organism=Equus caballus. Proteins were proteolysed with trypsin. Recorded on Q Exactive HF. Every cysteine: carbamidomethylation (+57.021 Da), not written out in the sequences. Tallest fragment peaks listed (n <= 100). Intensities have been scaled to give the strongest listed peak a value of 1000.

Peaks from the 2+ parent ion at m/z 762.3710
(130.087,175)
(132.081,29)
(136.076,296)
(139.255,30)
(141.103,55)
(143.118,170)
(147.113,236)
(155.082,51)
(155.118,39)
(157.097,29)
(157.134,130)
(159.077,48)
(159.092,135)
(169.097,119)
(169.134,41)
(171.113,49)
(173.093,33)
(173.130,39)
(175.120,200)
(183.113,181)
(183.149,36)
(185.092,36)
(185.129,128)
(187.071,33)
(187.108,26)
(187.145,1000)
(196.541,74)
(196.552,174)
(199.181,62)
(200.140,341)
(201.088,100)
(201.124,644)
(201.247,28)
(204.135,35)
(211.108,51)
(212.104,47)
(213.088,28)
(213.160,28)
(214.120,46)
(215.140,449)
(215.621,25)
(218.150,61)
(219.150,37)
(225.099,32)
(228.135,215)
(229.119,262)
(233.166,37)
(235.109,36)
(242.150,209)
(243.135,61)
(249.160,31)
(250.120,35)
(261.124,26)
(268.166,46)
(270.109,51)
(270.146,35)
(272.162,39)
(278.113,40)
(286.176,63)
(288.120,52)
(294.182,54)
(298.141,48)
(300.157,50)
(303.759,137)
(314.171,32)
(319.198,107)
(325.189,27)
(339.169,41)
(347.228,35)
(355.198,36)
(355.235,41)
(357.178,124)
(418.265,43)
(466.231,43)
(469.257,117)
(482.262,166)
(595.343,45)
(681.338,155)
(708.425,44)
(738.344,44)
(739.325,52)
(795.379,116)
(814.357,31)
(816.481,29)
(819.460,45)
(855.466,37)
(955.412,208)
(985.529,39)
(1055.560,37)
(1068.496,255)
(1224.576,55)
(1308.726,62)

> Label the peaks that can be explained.
175.120 = y1, 201.124 = a2, 211.108 = b2-H2O, 228.135 = int(AGV), 229.119 = b2, 242.150 = int(IAG), 272.162 = a3, 300.157 = b3, 339.169 = b4-H2O, 357.178 = b4, 469.257 = y3, 681.338 = y5, 795.379 = y6, 955.412 = y7, 1068.496 = y8, 1224.576 = y10

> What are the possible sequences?
DIAGVLCNPDFFR (99%)

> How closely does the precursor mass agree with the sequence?
theoretical_mz=762.3692; error=+2.4 ppm.